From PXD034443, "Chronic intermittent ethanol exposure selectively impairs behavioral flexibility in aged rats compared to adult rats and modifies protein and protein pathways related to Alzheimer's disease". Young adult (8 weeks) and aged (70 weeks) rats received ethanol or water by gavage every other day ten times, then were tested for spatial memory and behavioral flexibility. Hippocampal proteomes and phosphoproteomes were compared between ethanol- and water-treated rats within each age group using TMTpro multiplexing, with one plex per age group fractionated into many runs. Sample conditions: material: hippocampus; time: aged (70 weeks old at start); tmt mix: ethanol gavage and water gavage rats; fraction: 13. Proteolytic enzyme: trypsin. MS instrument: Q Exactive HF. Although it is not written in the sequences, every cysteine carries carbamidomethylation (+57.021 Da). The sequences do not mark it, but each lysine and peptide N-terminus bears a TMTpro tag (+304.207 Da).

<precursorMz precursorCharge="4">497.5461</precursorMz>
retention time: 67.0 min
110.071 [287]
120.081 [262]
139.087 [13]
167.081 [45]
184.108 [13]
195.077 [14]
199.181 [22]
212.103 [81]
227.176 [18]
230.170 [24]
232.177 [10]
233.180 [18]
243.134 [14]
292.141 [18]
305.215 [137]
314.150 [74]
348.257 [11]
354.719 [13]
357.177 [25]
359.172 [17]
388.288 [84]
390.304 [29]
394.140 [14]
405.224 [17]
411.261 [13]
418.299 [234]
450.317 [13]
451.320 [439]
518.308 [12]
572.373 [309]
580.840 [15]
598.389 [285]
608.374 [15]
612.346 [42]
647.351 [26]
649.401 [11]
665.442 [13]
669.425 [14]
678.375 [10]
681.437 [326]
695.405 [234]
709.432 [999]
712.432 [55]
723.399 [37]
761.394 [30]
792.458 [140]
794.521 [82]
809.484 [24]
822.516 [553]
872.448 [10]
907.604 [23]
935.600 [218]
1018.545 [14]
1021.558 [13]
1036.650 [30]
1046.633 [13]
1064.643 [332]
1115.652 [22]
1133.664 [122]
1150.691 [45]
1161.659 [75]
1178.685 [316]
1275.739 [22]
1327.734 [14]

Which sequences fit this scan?
LPGHLLENPNFK 99%

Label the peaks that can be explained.
- 709.432: b4
- 822.516: b5
- 451.320: y1
- 1064.643: b7
- 681.437: a4
- 1178.685: b8
- 572.373: b3
- 110.071: Imm-H
- 598.389: y2
- 120.081: Imm-F
- 418.299: b1
- 935.600: b6
- 792.458: y4-NH3
- 305.215: tag ion
- 794.521: a5
- 212.103: internal NP
- 1161.659: b8-NH3
- 712.432: y3
- 1150.691: a8
- 1036.650: a7
- 390.304: a1
- 647.351: internal PGHLLE
- 357.177: internal LEN
- 809.484: y4
- 907.604: a6
- 199.181: internal LL-CO
- 1275.739: b9
- 227.176: internal LL
- 292.141: internal PGH
- 405.224: internal PGHL
- 359.172: internal PNF
- 580.840: b8-H2O++
- 243.134: internal LE
- 1046.633: b7-H2O
- 184.108: internal NP-CO
- 518.308: internal PGHLL

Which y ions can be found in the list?
y1, y2, y3 and y4.

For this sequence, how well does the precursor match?
theoretical_mz=497.5460; error=+0.3 ppm.

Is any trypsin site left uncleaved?
Count: 0.

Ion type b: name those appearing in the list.
b1, b3, b4, b5, b6, b7, b8 and b9.